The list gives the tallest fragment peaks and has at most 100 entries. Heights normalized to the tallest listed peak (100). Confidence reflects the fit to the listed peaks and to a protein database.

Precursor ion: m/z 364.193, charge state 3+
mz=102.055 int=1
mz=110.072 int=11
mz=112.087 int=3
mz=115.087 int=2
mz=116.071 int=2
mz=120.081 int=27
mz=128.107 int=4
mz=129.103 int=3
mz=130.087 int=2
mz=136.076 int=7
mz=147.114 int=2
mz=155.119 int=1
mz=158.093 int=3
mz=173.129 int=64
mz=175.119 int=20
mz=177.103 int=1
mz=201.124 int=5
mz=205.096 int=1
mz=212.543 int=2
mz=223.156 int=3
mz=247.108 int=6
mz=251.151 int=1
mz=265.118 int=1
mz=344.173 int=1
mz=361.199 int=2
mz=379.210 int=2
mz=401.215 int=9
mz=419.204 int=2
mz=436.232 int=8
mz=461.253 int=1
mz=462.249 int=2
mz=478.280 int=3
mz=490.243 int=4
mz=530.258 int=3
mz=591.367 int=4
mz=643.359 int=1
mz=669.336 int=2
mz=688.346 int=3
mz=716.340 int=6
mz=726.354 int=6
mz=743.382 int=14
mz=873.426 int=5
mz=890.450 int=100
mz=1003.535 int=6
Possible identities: {"SLFGREPER": "99%"}
Modified residues: none
Formula: C47H75N15O15
Monoisotopic mass: 1089.5567 Da
Backbone bonds with an ion: 6 of 8
Protein match: Probable L-serine dehydratase, beta chain (sdaAB, O34635)
Residues: 34-42
Order not fixed by the main ion series: G4-R5, P7-E8
Matched peaks: [(890.450, "y7"), (173.129, "a2"), (120.081, "imm F"), (175.119, "y1"), (743.382, "y6"), (401.215, "y3"), (726.354, "y6-NH3"), (1003.535, "y8"), (873.426, "y7-NH3"), (201.124, "b2"), (490.243, "int. FGRE"), (158.093, "y1-NH3"), (530.258, "y4"), (112.087, "imm R-NH3"), (361.199, "int. FGR"), (669.336, "y5-NH3"), (177.103, "int. FG-CO"), (205.096, "int. FG"), (102.055, "imm E")]

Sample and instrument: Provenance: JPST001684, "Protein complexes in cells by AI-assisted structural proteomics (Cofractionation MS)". Sample origin: Bacillus subtilis subsp. subtilis str. 168. Recorded for this sample: strain: 168. The digestion used trypsin. MS instrument: Q Exactive.